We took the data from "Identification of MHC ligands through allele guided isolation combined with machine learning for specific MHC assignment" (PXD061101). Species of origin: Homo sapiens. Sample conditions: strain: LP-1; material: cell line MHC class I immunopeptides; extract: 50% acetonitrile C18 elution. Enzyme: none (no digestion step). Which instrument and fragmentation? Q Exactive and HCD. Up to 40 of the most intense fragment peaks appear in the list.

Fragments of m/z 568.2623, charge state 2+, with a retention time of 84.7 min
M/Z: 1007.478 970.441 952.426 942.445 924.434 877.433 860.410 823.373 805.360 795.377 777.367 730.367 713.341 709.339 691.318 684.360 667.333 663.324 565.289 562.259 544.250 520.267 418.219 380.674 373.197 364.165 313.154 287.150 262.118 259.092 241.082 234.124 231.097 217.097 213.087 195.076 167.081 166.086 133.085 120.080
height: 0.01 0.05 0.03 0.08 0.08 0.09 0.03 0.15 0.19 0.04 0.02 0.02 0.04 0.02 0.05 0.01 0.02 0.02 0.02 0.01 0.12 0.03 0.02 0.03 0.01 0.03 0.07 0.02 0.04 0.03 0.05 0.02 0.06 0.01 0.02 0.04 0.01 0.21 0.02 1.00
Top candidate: EEFRFNFF
Chance of being right: 99%
Modifications: none; Elemental formula: C56H70N12O14; Calculated mass: 1134.5134 Da; Precursor mass error: -3.0 ppm; Backbone bonds with an ion: 5 of 7; Source protein: UPF0488 protein C8orf33 (C8orf33, Q9H7E9); Precursor neutral mass: 1134.510 Da
What each peak is: 120.080 = Imm-F, 166.086 = y1, 231.097 = a2, 234.124 = int(FN-CO), 241.082 = b2-H2O, 259.092 = b2, 262.118 = int(FN), 313.154 = y2, 418.219 = int(RFN), 544.250 = b4-H2O, 562.259 = b4, 565.289 = int(FRFN), 691.318 = b5-H2O, 713.341 = y5-NH3, 730.367 = y5, 795.377 = a6, 805.360 = b6-H2O, 823.373 = b6, 860.410 = y6-NH3, 877.433 = y6, 942.445 = a7, 952.426 = b7-H2O, 970.441 = b7